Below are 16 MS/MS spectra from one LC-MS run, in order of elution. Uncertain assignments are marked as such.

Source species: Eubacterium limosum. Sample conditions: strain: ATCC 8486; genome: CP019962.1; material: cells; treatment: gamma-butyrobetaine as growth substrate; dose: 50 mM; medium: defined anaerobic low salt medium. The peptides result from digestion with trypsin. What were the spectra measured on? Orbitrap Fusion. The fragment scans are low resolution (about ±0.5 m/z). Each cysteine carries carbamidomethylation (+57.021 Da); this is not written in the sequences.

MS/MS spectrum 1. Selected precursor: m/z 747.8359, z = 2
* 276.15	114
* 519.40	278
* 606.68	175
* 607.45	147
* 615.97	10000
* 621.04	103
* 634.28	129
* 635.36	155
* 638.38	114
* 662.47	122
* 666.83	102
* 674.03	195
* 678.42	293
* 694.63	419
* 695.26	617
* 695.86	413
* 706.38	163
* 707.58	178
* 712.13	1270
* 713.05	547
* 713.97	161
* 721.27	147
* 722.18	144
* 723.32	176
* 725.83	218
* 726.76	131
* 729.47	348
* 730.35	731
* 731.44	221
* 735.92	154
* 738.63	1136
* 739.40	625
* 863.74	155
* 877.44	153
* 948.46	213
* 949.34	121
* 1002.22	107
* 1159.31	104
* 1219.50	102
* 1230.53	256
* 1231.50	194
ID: YTPGQAENN(deam)GWTR, 95%
Neutral mass: 1493.657 Da
Ion assignments: 615.97 is y11++, 738.63 is precursor-H2O++, 729.47 is b7-H2O, 1230.53 is y11, 1231.50 is y11 M+1

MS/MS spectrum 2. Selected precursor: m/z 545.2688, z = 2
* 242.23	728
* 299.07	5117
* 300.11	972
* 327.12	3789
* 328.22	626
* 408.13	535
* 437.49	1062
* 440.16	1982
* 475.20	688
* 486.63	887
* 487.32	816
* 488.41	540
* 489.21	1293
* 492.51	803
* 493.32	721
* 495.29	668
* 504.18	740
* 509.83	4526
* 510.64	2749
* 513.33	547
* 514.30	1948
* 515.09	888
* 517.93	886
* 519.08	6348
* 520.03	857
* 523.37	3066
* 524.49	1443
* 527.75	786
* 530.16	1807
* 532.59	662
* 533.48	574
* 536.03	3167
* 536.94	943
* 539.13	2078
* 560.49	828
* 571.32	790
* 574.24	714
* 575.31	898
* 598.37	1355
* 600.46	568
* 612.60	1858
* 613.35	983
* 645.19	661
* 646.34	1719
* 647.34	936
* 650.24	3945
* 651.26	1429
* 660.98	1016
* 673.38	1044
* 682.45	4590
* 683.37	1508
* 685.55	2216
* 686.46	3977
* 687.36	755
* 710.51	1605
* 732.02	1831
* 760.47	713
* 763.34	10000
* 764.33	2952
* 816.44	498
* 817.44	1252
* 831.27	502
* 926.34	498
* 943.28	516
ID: YYLMN(deam)SAVK, 95%
Source protein: ABC transporter substrate-binding protein (B2M23_13675, A0AAC9QVZ9) | Location: 500-508 | Neutral mass: 1088.523 Da
Ion assignments: 763.34 is y7, 519.08 is y5, 299.07 is a2, 650.24 is y6, 327.12 is b2, 536.03 is precursor-H2O++, 764.33 is y7 M+1, 440.16 is b3, 651.26 is y6 M+1, 520.03 is y5 M+1, 571.32 is b4, 943.28 is b8

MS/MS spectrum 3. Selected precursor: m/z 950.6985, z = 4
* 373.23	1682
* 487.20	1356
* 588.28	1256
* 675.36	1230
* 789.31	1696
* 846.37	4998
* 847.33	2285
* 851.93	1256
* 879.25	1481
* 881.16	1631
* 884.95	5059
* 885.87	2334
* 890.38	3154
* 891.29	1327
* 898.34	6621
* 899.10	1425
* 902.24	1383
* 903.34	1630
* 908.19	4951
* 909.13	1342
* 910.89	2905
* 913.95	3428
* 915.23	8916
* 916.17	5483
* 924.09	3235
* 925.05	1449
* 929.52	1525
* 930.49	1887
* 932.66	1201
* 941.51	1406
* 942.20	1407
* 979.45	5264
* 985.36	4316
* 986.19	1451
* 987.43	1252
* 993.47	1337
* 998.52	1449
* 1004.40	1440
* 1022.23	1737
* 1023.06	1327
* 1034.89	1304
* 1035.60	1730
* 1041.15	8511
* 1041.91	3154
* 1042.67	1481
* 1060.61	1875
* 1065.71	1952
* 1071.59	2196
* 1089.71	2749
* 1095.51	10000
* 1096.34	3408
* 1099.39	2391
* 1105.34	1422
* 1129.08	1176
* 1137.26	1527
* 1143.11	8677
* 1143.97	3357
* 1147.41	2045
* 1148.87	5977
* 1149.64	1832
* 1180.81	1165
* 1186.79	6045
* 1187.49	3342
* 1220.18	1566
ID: AAVNCYGSNDVQEGVAIMHHEGVNVSITGNSTNPTR selected as M+1, 90%
Source protein: GGGtGRT protein (B2M23_11425, A0AAC9W3C5) | Location: 198-233 | Neutral mass: 3798.765 Da (M+1 peak)
Ion assignments: 1095.51 is y31+++, 1143.11 is b33+++, 1041.15 is y30+++, 1186.79 is y33+++, 1148.87 is y32+++, 884.95 is b25+++, 846.37 is y8, 985.36 is b28+++, 913.95 is b26+++, 847.33 is y8 M+1, 1147.41 is y11, 930.49 is y9-NH3, 1060.61 is y10, 789.31 is y7, 373.23 is y3, 1220.18 is b23++, 929.52 is y9-H2O, 1004.40 is b29+++, 487.20 is y4, 588.28 is y5, 851.93 is b24+++, 675.36 is y6

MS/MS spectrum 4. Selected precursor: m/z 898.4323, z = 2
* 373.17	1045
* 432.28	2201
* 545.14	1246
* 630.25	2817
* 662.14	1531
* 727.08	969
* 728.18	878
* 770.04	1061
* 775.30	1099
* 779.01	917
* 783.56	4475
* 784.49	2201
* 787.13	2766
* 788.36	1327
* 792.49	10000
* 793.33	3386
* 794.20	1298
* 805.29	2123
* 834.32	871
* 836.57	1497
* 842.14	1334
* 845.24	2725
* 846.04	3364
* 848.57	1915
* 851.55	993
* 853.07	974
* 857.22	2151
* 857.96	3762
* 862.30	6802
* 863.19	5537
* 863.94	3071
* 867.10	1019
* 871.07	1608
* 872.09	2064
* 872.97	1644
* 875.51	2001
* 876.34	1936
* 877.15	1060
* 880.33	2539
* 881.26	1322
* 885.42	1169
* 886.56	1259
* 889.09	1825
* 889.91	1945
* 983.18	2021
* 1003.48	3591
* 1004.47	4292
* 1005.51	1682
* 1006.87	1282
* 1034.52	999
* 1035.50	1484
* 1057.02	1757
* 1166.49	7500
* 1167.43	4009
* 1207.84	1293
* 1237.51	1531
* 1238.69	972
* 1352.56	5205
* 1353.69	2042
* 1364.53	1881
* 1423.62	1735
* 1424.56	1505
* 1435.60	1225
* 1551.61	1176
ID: IVCAN(deam)AYTDELIADAR, 98%
Neutral mass: 1794.850 Da
Ion assignments: 792.49 is y14++, 1166.49 is y10, 1352.56 is y12, 1167.43 is y10 M+1, 1003.48 is y9, 630.25 is b6, 432.28 is y4, 1353.69 is y12 M+1, 1364.53 is b12, 1423.62 is y13, 1237.51 is y11, 1424.56 is y13 M+1, 842.14 is y15++, 545.14 is y5, 1435.60 is b13, 885.42 is y8-NH3, 775.30 is b7-H2O, 373.17 is b3, 1238.69 is y11 M+1

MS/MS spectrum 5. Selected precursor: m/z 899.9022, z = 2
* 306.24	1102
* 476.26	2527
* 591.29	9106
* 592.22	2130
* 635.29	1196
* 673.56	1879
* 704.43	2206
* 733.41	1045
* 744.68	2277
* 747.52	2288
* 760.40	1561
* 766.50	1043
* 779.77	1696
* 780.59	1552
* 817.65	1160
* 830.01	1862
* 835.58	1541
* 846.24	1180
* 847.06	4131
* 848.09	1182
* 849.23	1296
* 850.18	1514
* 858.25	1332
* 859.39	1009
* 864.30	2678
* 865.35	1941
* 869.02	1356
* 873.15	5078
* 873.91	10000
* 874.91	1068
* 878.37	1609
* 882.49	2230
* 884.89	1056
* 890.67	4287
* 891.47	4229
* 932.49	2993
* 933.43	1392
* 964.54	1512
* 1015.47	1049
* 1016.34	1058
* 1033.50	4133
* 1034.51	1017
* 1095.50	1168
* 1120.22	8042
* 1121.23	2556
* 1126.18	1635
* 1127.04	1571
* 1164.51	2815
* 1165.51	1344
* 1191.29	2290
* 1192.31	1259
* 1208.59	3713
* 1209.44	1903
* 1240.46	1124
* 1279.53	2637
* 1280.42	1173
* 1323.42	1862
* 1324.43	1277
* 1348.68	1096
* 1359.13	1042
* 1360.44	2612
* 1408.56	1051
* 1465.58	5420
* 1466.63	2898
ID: WFGEDMTNNIN(deam)SEIK, 98%
Neutral mass: 1797.790 Da
Ion assignments: 591.29 is y5, 1465.58 is y13, 890.67 is precursor-H2O++, 1033.50 is y9, 1208.59 is b10, 932.49 is y8, 1466.63 is y13 M+1, 1164.51 is y10, 1279.53 is y11, 476.26 is y4, 704.43 is y6, 592.22 is y5 M+1, 1209.44 is b10 M+1, 1323.42 is b11, 933.43 is y8 M+1, 1165.51 is y10 M+1, 849.23 is b7-H2O, 1324.43 is b11 M+1, 635.29 is b5, 1280.42 is y11 M+1, 1095.50 is b9, 306.24 is a2, 1408.56 is y12, 1015.47 is y9-H2O, 733.41 is y13++, 1034.51 is y9 M+1

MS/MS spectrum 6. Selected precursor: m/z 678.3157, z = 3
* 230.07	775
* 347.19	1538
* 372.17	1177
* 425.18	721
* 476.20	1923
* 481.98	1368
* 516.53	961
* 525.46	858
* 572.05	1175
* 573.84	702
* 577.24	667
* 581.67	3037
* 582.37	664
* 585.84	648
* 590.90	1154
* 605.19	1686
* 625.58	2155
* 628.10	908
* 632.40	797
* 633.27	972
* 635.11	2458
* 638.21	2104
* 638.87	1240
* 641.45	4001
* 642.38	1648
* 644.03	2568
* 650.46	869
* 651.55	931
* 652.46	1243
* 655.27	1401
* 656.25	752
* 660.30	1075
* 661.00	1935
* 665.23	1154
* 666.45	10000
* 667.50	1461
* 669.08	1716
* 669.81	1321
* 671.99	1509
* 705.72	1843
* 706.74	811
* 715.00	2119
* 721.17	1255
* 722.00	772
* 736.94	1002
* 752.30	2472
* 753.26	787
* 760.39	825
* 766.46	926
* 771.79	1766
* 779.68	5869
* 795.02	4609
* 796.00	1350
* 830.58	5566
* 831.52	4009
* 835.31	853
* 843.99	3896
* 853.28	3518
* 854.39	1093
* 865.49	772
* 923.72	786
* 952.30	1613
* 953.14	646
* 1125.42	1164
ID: EHSDLPVIASMTFEEN(deam)GR, 95%
Neutral mass: 2031.925 Da
Ion assignments: 779.68 is b14++, 641.45 is b12++, 843.99 is b15++, 853.28 is y7, 581.67 is b11-H2O++, 752.30 is y6, 715.00 is b13++, 476.20 is y4, 605.19 is y5, 952.30 is y17++, 347.19 is y3, 481.98 is b9++, 572.05 is y10++, 1125.42 is y10-NH3, 590.90 is b11++, 854.39 is y7 M+1, 525.46 is b10++, 835.31 is y7-H2O, 760.39 is b7-H2O, 632.40 is b12-H2O++, 753.26 is y6 M+1

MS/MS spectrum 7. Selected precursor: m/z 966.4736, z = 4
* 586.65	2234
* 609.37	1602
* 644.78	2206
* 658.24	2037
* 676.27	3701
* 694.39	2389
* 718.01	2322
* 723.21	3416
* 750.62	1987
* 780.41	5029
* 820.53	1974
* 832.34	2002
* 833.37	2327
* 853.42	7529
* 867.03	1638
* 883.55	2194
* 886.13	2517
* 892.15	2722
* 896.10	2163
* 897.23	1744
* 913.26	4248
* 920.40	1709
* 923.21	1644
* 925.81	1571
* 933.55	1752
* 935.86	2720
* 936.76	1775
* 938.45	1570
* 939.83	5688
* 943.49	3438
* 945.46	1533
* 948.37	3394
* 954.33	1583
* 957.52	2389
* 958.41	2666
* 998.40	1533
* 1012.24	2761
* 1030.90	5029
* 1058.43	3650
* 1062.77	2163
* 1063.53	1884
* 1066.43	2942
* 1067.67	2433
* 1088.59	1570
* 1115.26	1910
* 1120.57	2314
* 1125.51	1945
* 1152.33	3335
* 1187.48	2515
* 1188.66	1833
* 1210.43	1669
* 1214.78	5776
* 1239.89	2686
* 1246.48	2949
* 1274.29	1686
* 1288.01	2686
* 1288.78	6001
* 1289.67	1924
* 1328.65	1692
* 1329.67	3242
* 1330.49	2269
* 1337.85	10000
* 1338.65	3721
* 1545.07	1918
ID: KEDIPFQTVEQEDPNVYVDQTVVTQQGVN(deam)GELDK, 85%
Source protein: Peptidoglycan DD-metalloendopeptidase family protein (B2M23_13030, A0AAC9W375) | Location: 268-301 | Neutral mass: 3861.865 Da
Ion assignments: 1337.85 is b23++, 1288.78 is y12, 780.41 is b13++, 676.27 is y6, 1058.43 is b9, 723.21 is b12++, 1152.33 is y21++, 1066.43 is b18++, 1288.01 is b22++, 886.13 is b15++, 1187.48 is b10, 694.39 is y13++, 644.78 is y12++, 658.24 is y6-H2O or b11++, 832.34 is y8, 1289.67 is y12 M+1, 1545.07 is b27++, 1188.66 is b10 M+1, 1328.65 is b23-H2O++, 1210.43 is y22++, 1088.59 is y10

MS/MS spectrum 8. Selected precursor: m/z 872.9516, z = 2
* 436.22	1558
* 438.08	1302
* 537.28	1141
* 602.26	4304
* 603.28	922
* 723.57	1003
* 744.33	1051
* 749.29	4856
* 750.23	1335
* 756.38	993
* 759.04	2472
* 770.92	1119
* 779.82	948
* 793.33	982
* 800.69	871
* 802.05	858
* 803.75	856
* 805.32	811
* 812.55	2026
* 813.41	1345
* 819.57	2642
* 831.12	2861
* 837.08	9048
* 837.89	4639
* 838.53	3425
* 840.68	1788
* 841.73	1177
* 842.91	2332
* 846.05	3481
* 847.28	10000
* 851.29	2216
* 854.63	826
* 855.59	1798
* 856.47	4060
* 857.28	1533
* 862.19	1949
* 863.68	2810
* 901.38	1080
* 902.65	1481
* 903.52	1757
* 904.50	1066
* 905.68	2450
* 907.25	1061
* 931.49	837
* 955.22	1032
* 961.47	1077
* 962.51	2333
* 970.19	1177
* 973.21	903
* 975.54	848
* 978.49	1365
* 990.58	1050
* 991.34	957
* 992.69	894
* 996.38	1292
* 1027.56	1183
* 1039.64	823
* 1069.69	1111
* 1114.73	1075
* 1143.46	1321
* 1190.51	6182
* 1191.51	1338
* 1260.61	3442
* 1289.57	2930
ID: EVGGLVNN(deam)VIFPCPTK, 60%; or EVGGLVN(deam)NVIFPCPTK, 30%
Same sequence; the site is what is uncertain.
Neutral mass: 1743.889 Da
Ion assignments, taking the likeliest candidate: 1190.51 is y10, 749.29 is y6, 602.26 is y5, 1289.57 is y11, 759.04 is y14++, 978.49 is b10-H2O, 1191.51 is y10 M+1, 750.23 is y6 M+1, 1143.46 is b11, 438.08 is b5-H2O, 996.38 is b10, 537.28 is b6-H2O, 961.47 is y8, 603.28 is y5 M+1

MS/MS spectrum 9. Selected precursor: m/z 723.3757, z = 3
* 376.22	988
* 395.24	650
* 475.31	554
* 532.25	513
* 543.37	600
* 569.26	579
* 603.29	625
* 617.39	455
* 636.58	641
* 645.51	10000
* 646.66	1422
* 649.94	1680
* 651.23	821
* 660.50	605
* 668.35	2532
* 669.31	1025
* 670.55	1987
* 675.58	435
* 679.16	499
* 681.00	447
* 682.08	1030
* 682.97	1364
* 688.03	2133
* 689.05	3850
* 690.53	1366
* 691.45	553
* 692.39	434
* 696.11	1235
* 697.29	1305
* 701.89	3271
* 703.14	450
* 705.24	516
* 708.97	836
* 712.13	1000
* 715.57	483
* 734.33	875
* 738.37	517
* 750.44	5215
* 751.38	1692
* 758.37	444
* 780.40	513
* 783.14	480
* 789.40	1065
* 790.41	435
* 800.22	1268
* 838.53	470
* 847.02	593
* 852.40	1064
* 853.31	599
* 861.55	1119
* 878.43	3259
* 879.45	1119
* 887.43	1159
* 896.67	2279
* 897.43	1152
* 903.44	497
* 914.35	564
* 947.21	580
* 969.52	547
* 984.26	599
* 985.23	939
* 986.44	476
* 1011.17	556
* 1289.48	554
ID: VQLNNVPIPDDDLMQVTQK selected as M+1, 99%
Neutral mass: 2167.105 Da (M+1 peak)
Ion assignments: 645.51 is y11++, 750.44 is y13++, 701.89 is y12++, 878.43 is b8, 668.35 is b6, 896.67 is b16++, 800.22 is y14++, 887.43 is b16-H2O++, 861.55 is b8-NH3, 879.45 is b8 M+1, 669.31 is b6 M+1, 376.22 is y3, 734.33 is y6, 847.02 is b15++, 947.21 is b17++, 569.26 is b5, 1011.17 is b18++, 475.31 is y4, 1289.48 is y11, 783.14 is b14++

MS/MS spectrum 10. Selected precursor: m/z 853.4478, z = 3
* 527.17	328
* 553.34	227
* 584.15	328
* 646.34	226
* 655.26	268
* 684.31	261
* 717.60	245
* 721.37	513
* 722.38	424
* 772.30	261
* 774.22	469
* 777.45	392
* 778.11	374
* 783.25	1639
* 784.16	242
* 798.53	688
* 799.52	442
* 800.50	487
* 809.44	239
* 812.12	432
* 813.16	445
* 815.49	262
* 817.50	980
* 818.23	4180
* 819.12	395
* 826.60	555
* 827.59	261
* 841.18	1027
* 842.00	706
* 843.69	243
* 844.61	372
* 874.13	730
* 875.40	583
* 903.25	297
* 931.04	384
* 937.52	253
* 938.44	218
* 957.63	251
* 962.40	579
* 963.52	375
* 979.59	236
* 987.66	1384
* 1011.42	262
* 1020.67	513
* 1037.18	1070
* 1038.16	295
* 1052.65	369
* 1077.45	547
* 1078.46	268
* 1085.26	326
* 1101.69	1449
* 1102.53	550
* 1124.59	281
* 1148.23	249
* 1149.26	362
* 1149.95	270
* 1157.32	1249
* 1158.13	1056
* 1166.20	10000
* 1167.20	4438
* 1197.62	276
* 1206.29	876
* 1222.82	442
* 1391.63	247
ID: IIEEVNIEALKDLDSTQQEELK selected as M+1, 99%
Source protein: MarR family transcriptional regulator (B2M23_07605, A0AAC9W2R0) | Location: 107-128 | Neutral mass: 2557.322 Da (M+1 peak)
Ion assignments: 1166.20 is y20++, 1101.69 is y19++, 987.66 is y17++, 1157.32 is y20-H2O++, 1037.18 is y18++, 1206.29 is b21++, 874.13 is y15++, 798.53 is b14++, 875.40 is y7, 962.40 is y8, 1077.45 is y9, 1222.82 is y21++, 963.52 is y8 M+1, 584.15 is b5, 1124.59 is b10, 1078.46 is y9 M+1, 684.31 is b12++, 646.34 is y5

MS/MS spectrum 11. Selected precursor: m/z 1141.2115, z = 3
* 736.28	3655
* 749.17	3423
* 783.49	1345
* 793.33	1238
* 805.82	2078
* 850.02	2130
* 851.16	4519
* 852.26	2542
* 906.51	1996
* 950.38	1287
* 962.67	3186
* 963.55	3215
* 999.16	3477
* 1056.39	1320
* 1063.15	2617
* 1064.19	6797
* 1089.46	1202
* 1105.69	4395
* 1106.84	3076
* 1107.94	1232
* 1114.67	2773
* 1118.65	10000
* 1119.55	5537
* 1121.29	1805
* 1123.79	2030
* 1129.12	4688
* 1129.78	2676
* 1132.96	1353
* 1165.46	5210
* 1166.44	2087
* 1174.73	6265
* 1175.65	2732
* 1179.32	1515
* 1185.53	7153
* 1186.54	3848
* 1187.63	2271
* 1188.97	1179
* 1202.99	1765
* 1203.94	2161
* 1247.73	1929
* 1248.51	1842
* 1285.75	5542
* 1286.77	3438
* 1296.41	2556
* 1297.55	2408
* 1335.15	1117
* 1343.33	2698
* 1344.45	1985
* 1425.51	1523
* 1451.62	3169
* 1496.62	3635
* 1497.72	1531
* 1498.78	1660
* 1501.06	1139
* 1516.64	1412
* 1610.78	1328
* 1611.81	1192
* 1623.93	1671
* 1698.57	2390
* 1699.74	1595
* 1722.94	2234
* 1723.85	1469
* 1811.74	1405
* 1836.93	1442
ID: AAISEIITKEEPDVIINCGAMTNVDGCETNR selected as M+1, 99%
Neutral mass: 3420.613 Da (M+1 peak)
Ion assignments: 1118.65 is y20++, 1185.53 is b11, 1064.19 is y9, 1285.75 is b24++, 1165.46 is y10, 851.16 is y7, 1186.54 is b11 M+1, 736.28 is y6, 1496.62 is b14, 999.16 is b18++, 749.17 is b14++, 962.67 is y17++, 1451.62 is b27++, 1343.33 is b25++, 1063.15 is b20++, 1296.41 is y11, 852.26 is y7 M+1, 1297.55 is y11 M+1, 1698.57 is y15, 1722.94 is b16, 850.02 is y15++, 1166.44 is y10 M+1, 805.82 is b15++, 906.51 is y16++, 1247.73 is y22++, 1623.93 is b30++, 1699.74 is y15 M+1, 1497.72 is b14 M+1, 1179.32 is b22++, 1723.85 is b16 M+1, 1836.93 is b17, 1516.64 is b28++, 1811.74 is y16, 1056.39 is b10, 950.38 is y8

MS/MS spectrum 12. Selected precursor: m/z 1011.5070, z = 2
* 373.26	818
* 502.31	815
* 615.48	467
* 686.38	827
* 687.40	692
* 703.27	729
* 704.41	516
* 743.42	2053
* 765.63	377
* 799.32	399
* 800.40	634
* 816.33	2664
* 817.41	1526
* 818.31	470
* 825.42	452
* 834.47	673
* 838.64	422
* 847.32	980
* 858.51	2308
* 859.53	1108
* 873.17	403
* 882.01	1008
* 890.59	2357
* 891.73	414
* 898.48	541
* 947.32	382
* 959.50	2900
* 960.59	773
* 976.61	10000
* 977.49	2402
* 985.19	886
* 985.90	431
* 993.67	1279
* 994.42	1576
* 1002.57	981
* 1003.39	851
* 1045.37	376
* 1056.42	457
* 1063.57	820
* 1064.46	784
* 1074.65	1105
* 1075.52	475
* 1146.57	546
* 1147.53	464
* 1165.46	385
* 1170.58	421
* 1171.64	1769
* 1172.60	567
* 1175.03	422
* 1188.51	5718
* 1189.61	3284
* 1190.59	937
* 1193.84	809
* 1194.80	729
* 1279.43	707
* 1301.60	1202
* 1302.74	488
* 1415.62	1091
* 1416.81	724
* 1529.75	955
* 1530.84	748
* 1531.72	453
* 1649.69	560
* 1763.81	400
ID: ELSYNNINDTN(deam)GALEILK, 99%
Neutral mass: 2020.999 Da
Ion assignments: 1188.51 is y11, 1189.61 is y11 M+1, 959.50 is y9, 816.33 is b7-H2O, 890.59 is y16++, 858.51 is y8, 743.42 is y7, 1171.64 is y11-NH3, 1301.60 is y12, 859.53 is y8 M+1, 1074.65 is y10, 1415.62 is y13, 1002.57 is precursor-H2O++, 847.32 is y15++, 1529.75 is y14, 686.38 is y6, 1063.57 is b9, 373.26 is y3, 502.31 is y4, 960.59 is y9 M+1, 1530.84 is y14 M+1, 703.27 is b6-H2O, 1416.81 is y13 M+1, 1279.43 is b11, 834.47 is b7, 1172.60 is y11-NH3 M+1, 1649.69 is b15, 1146.57 is b10-H2O, 1302.74 is y12 M+1, 1075.52 is y10 M+1, 615.48 is y5, 1056.42 is y10-H2O, 1170.58 is y11-H2O, 765.63 is y14++, 1045.37 is b9-H2O

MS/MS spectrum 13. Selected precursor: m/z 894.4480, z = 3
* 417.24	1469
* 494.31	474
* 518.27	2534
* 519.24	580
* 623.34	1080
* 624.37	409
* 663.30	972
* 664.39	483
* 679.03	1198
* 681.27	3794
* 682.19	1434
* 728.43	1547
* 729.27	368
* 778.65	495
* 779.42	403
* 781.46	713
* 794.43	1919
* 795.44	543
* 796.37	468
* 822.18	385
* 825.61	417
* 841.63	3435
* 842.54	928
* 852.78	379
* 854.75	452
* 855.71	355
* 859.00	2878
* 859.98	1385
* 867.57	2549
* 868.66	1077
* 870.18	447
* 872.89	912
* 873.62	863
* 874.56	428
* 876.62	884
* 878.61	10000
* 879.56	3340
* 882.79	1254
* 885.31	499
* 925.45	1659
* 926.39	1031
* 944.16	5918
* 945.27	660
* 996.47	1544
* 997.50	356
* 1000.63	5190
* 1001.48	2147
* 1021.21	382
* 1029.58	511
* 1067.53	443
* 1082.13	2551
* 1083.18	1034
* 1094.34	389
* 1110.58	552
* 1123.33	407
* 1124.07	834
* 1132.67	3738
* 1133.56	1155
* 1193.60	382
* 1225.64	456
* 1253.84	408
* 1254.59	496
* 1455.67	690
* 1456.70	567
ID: LPVALEPACNQYVTQAMIYTNQR selected as M+1, 99%
Source protein: Type I-B CRISPR-associated protein Cas5 (B2M23_03895, A0AAC9QS55) | Location: 204-226 | Neutral mass: 2680.322 Da (M+1 peak)
Ion assignments: 878.61 is b16++, 944.16 is b17++, 1000.63 is b18++, 681.27 is y5, 1132.67 is b20++, 1082.13 is b19++, 518.27 is y4, 794.43 is y6, 925.45 is y7, 728.43 is b13++, 996.47 is y8, 417.24 is y3, 682.19 is y5 M+1, 679.03 is b12++, 623.34 is b6, 926.39 is y7 M+1, 663.30 is y5-H2O or y11++, 1455.67 is b13, 519.24 is y4 M+1, 1456.70 is b13 M+1, 795.44 is y6 M+1, 1029.58 is y17++, 494.31 is b5, 1225.64 is y10, 624.37 is b6 M+1, 1253.84 is b22++, 1193.60 is b11, 997.50 is y8 M+1

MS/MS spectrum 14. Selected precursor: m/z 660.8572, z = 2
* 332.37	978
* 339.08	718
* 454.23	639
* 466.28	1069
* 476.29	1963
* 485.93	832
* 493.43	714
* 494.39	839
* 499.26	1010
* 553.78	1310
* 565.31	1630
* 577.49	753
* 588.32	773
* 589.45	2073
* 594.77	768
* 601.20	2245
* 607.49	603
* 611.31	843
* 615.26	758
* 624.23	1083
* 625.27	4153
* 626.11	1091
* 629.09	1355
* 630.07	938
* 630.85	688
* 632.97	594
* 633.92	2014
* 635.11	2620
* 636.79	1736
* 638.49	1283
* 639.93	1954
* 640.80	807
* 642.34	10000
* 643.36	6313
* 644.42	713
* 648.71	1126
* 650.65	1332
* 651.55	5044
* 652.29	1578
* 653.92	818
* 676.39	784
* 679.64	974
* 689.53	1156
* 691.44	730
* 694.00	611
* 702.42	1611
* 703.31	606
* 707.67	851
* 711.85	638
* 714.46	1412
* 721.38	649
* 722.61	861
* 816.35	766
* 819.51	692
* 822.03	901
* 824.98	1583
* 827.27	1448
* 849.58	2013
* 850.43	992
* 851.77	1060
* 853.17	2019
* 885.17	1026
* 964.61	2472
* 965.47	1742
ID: EGAVDFILN(deam)TLK, 85%
Neutral mass: 1319.700 Da
Ion assignments: 651.55 is precursor-H2O++, 964.61 is y8, 589.45 is y5, 849.58 is y7, 476.29 is y4, 965.47 is y8 M+1, 702.42 is y6, 714.46 is b7-H2O, 850.43 is y7 M+1, 339.08 is b4-H2O, 454.23 is b5-H2O, 703.31 is y6 M+1

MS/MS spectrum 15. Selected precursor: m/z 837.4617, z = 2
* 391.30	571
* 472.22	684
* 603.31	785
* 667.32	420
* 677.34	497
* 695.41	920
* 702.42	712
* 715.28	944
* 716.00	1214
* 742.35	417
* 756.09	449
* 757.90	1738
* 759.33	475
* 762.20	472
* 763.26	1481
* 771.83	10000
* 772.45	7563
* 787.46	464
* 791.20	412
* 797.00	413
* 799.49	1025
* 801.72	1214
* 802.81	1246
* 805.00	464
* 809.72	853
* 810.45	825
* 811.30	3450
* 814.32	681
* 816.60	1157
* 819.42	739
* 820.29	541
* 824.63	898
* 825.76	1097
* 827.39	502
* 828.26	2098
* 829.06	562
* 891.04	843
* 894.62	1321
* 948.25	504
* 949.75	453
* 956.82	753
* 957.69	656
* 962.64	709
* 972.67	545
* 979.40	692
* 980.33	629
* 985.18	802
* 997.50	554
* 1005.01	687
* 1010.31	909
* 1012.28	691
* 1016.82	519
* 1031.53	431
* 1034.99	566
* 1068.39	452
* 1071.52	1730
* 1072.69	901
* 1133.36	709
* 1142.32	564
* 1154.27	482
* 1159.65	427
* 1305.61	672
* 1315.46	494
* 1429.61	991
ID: LIAAGGLVNYVN(deam)ENLI, 55%; or LIAAGGLVNYVNEN(deam)LI, 30%
Same sequence; the site is what is uncertain.
Source protein: 3-isopropylmalate dehydratase small subunit (leuD, A0AAC9QXT5) | Location: 148-163 | Neutral mass: 1672.909 Da
Ion assignments, taking the likeliest candidate: 828.26 is precursor-H2O++, 1071.52 is b11, 1429.61 is b14, 695.41 is b8, 1072.69 is b11 M+1, 603.31 is y5, 702.42 is y6, 979.40 is y8, 1305.61 is y12, 972.67 is b10, 677.34 is b8-H2O

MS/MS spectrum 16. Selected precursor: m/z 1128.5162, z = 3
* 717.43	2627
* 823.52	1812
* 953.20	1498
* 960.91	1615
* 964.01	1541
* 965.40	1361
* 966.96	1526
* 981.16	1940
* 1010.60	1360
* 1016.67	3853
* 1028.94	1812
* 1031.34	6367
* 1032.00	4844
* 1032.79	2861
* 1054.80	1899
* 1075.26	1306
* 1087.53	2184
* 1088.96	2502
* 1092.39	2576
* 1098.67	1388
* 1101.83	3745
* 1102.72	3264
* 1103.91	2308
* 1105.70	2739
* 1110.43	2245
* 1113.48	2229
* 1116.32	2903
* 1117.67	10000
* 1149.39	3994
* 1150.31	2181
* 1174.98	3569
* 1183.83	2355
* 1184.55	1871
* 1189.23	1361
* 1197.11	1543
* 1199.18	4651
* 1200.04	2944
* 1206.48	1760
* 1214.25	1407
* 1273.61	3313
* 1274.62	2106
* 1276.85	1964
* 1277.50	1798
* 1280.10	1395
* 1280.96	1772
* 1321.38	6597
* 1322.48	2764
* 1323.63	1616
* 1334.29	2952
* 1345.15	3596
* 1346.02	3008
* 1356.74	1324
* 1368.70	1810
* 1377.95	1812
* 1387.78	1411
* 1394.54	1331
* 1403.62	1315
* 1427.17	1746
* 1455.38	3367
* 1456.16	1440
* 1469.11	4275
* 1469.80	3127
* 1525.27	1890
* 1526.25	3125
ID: SSDLAGYEYYGDPSACM(ox)IIGEAGEISALLDAK selected as M+1, 90%
Source protein: 2,3,4,5-tetrahydropyridine-2,6-dicarboxylate N-acetyltransferase (dapH, A0AAC9QU90) | Location: 41-72 | Neutral mass: 3382.527 Da (M+1 peak)
Ion assignments: 1117.67 is y22++, 1321.38 is b12, 1031.34 is y20++, 1199.18 is y23++, 1469.11 is b28++, 1149.39 is b10, 1016.67 is y10, 1345.15 is y25++, 1174.98 is b22-H2O++, 1455.38 is y27++, 1273.61 is y13, 1322.48 is b12 M+1, 717.43 is y7, 1088.96 is y21++, 1087.53 is y11, 1150.31 is b10 M+1, 1274.62 is y13 M+1, 1280.96 is y24++, 1206.48 is b11